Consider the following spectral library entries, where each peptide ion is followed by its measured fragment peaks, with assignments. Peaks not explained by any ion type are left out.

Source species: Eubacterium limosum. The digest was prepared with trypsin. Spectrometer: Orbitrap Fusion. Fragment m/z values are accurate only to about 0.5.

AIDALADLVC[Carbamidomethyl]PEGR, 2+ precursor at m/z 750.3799
232.2 = 3 y2; 371.2 = 4 b4
458.3 = 66 y4; 459.2 = 10 y4 13C
473.3 = 3 y8 2+; 484.3 = 8 b5
555.5 = 9 b6; 618.3 = 100 y5
619.3 = 22 y5 13C; 658.5 = 7 y12 2+
670.3 = 8 b7; 714.9 = 9 y13 2+
717.4 = 32 y6; 718.3 = 10 y6 13C
741.3 = 8 precursor-H2O 2+; 765.4 = 4 b8-H2O
783.4 = 23 b8; 784.5 = 6 b8 13C
830.4 = 8 y7; 831.2 = 4 y7 13C
864.5 = 9 b9-H2O; 882.5 = 79 b9
883.6 = 25 b9 13C; 945.5 = 15 y8
946.5 = 8 y8 13C; 1016.5 = 16 y9
1017.6 = 7 y9 13C; 1024.6 = 6 b10-H2O
1042.5 = 54 b10; 1043.5 = 21 b10 13C
1129.6 = 3 y10; 1268.7 = 5 b12
Conf.: 99%

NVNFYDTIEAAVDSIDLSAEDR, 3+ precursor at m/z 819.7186
290.1 = 13 y2; 419.2 = 28 y3
490.3 = 82 y4; 491.4 = 15 y4 13C
577.3 = 100 y5; 578.3 = 21 y5 13C
620.0 = 36 b11 2+; 638.5 = 14 b5
669.5 = 42 b12 2+; 690.4 = 22 y6
805.4 = 78 y7; 806.4 = 33 y7 13C
827.1 = 15 b15 2+; 918.4 = 20 y8
941.2 = 77 b17 2+; 967.5 = 33 b8
968.5 = 22 b8 13C; 975.6 = 38 b18-H2O 2+
983.1 = 13 y18-H2O 2+; 984.5 = 72 b18 2+
1005.5 = 14 y9; 1011.2 = 43 b19-H2O 2+
1096.6 = 21 b9; 1120.5 = 21 y10
1121.5 = 18 y10 13C; 1122.7 = 55 y20 2+
1167.6 = 20 b10; 1238.6 = 35 b11
1239.6 = 17 b11 13C; 1337.6 = 29 b12
1338.7 = 17 b12 13C
Conf.: 99%

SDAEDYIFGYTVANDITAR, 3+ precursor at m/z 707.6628
347.2 = 24 y3; 460.3 = 14 y4
590.9 = 12 y11 2+; 623.0 = 16 b11-H2O 2+
664.3 = 33 y12 2+; 672.1 = 100 b12-H2O 2+
681.1 = 28 b6 or b12 2+; 689.4 = 62 y6
690.3 = 19 y6 13C; 760.4 = 61 y7
761.4 = 15 y7 13C; 822.4 = 12 b15-H2O 2+
859.4 = 24 y8; 887.9 = 20 b16 2+
938.6 = 25 b17 2+; 941.4 = 22 b8
942.4 = 10 b8 13C; 1161.5 = 13 b10
Conf.: 99%

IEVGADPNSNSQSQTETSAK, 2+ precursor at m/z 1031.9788
585.2 = 20 b6; 636.5 = 14 y6
739.9 = 16 y14 2+; 851.5 = 13 y8
861.6 = 29 y17 2+; 911.1 = 90 y18 2+
979.6 = 9 y9; 997.7 = 19 b10
998.5 = 8 b10 13C; 1023.1 = 10 precursor-H2O 2+
1066.6 = 16 y10; 1180.8 = 7 y11
1267.8 = 10 y12; 1268.6 = 6 y12 13C
1427.8 = 11 b14; 1460.8 = 9 y14-H2O
1461.8 = 11 y14-NH3; 1478.7 = 100 y14
1479.7 = 40 y14 13C; 1576.7 = 6 y15-NH3
1593.8 = 13 y15; 1594.7 = 7 y15 13C
1722.0 = 6 y17
Conf.: 99%